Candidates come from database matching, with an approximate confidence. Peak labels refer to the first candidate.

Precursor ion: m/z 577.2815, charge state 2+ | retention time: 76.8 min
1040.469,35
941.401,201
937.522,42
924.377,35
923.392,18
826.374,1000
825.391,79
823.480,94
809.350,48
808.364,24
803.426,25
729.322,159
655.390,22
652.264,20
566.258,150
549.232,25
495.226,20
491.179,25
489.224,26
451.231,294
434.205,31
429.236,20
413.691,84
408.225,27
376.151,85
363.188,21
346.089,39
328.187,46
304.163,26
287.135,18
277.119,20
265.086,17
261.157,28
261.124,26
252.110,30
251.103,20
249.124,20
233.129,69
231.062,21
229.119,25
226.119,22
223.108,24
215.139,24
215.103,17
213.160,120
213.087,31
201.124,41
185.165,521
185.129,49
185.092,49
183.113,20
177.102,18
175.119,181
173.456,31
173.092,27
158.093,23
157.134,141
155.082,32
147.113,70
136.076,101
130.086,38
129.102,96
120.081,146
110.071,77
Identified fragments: 120.081 (Imm-F), 136.076 (Imm-Y), 158.093 (y1-17), 175.119 (y1), 185.092 (DP-28 internal), 185.165 (a2), 213.087 (DP internal), 213.160 (b2), 215.103 (VD internal), 233.129 (PY-28 internal), 249.124 (FE-28 internal), 261.124 (PY internal), 277.119 (FE internal), 287.135 (y2-17), 304.163 (y2), 328.187 (b3), 376.151 (DPY internal), 413.691 (y6^2), 434.205 (y3-17), 451.231 (y3), 491.179 (DPYN(deam) internal), 549.232 (y4-17), 566.258 (y4), 652.264 (PYN(deam)FE internal), 729.322 (y5), 808.364 (y6-18), 809.350 (y6-17), 826.374 (y6), 923.392 (y7-18), 924.377 (y7-17), 941.401 (y7), 1040.469 (y8)
What it could be:
1) IVDPYN(deam)FER [99%]
Mods: deamidation on N6
Share of listed intensity explained: 74%
Cleavages seen: 8 of 8
Stretches of unproven order: none

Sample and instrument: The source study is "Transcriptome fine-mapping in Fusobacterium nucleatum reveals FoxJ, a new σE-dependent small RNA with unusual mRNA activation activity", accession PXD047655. The sample was obtained from Fusobacterium nucleatum subsp. nucleatum ATCC 23726. Recorded for this sample: strain: ATCC 23726; material: cells; genome: NZ_CP028109.1. Protein digestion was performed with trypsin. The fragmentation method was HCD, and the measurements were made on Orbitrap Fusion.